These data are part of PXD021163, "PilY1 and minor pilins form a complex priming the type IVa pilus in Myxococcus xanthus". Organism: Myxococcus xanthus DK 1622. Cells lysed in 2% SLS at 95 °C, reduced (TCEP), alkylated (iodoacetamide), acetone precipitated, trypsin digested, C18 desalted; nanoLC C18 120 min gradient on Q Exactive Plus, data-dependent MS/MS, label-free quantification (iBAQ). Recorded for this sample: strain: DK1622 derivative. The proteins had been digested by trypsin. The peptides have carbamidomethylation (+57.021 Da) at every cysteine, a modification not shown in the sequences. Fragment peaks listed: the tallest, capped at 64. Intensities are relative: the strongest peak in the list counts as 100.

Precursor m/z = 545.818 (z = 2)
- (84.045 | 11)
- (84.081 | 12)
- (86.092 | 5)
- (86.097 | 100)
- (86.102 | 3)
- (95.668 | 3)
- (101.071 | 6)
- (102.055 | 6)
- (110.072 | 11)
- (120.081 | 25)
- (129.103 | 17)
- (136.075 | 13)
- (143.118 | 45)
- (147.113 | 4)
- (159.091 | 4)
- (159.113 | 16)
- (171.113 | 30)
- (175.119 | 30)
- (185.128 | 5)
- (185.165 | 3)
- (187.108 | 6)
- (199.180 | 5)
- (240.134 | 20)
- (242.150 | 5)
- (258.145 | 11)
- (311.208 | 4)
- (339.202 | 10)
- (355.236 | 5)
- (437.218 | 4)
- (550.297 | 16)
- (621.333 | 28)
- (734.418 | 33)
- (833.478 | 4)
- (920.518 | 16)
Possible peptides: {"GLSVLALFDR": 0.99}
Modifications: none | Molecular formula: C50H83N13O14 | Theoretical neutral mass: 1089.6182 Da | Organism: Myxococcus xanthus | Measured neutral mass: 1089.621 Da
Identified fragments:
86.097 → Imm-L/I
120.081 → Imm-F
143.118 → a2
159.113 → internal-SV-CO
171.113 → b2
175.119 → y1
185.128 → internal-LA
187.108 → internal-SV
240.134 → b3-H2O
258.145 → b3
339.202 → b4-H2O
437.218 → y3
550.297 → y4
621.333 → y5
734.418 → y6
920.518 → y8